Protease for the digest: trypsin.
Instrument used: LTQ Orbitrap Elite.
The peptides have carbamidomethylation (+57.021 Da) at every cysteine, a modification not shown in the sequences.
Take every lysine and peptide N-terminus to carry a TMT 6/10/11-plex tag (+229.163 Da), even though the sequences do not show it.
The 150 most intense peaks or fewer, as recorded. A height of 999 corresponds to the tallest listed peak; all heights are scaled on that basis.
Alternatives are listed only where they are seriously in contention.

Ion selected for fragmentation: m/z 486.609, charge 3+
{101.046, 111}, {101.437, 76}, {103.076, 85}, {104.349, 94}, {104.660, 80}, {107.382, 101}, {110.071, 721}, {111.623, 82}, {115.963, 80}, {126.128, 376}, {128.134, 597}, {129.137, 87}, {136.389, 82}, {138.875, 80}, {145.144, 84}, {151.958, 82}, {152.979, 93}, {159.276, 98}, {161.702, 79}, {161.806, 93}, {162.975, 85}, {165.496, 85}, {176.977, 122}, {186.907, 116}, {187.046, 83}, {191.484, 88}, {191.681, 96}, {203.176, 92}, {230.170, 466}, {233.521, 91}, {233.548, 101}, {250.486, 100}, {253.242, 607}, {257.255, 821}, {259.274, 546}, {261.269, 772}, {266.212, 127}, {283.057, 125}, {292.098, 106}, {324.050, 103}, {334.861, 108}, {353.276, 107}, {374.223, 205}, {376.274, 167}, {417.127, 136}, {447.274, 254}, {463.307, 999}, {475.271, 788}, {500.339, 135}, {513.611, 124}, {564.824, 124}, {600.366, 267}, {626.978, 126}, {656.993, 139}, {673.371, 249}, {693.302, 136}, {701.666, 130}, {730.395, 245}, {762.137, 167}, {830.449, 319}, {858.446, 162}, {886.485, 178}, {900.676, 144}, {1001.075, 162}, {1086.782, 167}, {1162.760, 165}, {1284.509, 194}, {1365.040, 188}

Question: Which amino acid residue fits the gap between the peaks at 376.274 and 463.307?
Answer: Subtraction gives 87.033, which matches the residue mass of serine (S) (87.032).

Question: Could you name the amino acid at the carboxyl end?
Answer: K, that is, lysine.

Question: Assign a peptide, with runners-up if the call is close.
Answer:
#1 GSTPTGQHSK: 0.99

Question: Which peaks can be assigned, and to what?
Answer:
110.071 → immonium H
126.128 → reporter
128.134 → reporter
129.137 → reporter
230.170 → tag ion
374.223 → b2
376.274 → y1
447.274 → a3
463.307 → y2
475.271 → b3
600.366 → y3
673.371 → b5
730.395 → b6
858.446 → b7
886.485 → y6

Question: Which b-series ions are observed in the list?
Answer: b2, b3, b5, b6 and b7.

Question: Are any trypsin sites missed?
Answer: Zero missed sites.